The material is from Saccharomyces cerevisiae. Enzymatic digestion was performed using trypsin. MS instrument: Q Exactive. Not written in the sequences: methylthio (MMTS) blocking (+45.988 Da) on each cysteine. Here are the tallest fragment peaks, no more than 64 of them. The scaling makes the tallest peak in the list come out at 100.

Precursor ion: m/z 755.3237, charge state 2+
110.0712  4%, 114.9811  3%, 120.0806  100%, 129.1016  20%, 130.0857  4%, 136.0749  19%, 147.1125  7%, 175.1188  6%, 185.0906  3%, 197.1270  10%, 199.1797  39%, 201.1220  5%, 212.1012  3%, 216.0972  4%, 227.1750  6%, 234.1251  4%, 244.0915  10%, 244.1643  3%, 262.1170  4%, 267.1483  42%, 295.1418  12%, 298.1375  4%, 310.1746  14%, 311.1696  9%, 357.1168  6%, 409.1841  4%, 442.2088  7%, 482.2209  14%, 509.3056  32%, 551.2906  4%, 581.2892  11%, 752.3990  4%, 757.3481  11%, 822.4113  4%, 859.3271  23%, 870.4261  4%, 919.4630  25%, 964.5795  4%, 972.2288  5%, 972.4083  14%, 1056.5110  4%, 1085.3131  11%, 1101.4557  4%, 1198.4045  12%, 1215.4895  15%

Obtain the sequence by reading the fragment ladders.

From precursor m/z 755.3237 and charge 2+, the neutral mass comes to 1508.633 Da.

y ions read from the C-terminal end; the starting point is water plus a proton (19.018):
y1 147.1125: +128.0947 = K
y2 310.1746: +163.0621 = Y
y4 482.2209: +172.0463 = a gap (could be D + G, in either order)
y5 581.2892: +99.0683 = V
y7 859.3271: +278.0379 = a gap (could be C(+45.99) + E, in either order)
y8 972.4083: +113.0812 = L/I
y9 1101.4557: +129.0474 = E
y10 1215.4895: +114.0338 = N
Beyond the last y ion, up to the whole peptide (MH+): 294.15 = a mass that would fit F + F

b ladder (N-terminus first), start = proton (1.007):
b2 295.1418: +294.1345 = a mass that would fit F + F
b3 409.1841: +114.0423 = N

The steps fix [294.1345 Da]NEL[278.0379 Da]V[172.0463 Da]YK, where a mass stands for residues that they leave open. L stands for leucine or isoleucine, which have the same mass.

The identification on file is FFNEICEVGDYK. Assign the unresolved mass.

Gap 294.1345 -> FF (294.137)
Gap 278.0379 -> C[+45.9877]E (278.039)
Gap 172.0463 -> GD (172.048)
The whole peptide comes to 1508.632 Da, against 1508.633 measured.

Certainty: 0.99
Peaks accounted for: 120.0806 -> imm F, 129.1016 -> y1-H2O, 130.0857 -> y1-NH3, 136.0749 -> imm Y, 147.1125 -> y1, 216.0972 -> internal-NE-CO, 244.0915 -> internal-NE, 262.1170 -> internal-FN, 267.1483 -> a2, 295.1418 -> b2, 310.1746 -> y2, 409.1841 -> b3, 482.2209 -> y4, 581.2892 -> y5, 859.3271 -> y7, 972.4083 -> y8, 1101.4557 -> y9, 1215.4895 -> y10